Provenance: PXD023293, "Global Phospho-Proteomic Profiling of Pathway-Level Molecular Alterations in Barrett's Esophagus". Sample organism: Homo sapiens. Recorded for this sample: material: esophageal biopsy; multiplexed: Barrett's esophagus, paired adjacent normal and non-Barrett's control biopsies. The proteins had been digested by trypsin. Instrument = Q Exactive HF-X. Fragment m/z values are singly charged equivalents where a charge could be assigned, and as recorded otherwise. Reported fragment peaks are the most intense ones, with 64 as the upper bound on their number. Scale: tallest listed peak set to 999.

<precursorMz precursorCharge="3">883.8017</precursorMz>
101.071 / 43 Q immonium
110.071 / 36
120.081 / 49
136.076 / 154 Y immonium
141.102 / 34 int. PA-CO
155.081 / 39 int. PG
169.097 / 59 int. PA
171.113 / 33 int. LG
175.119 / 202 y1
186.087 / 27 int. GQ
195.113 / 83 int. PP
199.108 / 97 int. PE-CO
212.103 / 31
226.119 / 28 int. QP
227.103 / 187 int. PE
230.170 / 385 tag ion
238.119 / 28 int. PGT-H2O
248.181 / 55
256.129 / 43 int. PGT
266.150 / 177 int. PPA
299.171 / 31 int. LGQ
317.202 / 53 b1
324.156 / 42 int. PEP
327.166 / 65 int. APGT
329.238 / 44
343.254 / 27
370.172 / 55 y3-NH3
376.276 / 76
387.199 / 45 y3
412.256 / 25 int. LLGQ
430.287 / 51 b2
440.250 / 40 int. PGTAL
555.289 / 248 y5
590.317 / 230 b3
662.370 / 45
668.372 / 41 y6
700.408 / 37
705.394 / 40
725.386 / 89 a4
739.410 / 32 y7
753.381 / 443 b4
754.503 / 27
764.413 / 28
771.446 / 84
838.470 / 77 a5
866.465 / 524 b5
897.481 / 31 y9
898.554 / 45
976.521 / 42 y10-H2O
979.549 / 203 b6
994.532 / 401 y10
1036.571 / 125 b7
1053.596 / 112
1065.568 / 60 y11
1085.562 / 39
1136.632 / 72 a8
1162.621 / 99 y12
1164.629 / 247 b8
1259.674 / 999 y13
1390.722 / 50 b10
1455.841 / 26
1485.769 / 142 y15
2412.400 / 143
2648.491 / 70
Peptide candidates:
1) (+229.16)-SIC(+57.02)YLLGQPEPPAPGTALPAPDR: 99%
Theoretical neutral mass: 2648.3835 Da; Precursor mass error: -0.1 ppm; Matched intensity: 86%; Measured neutral mass: 2648.383 Da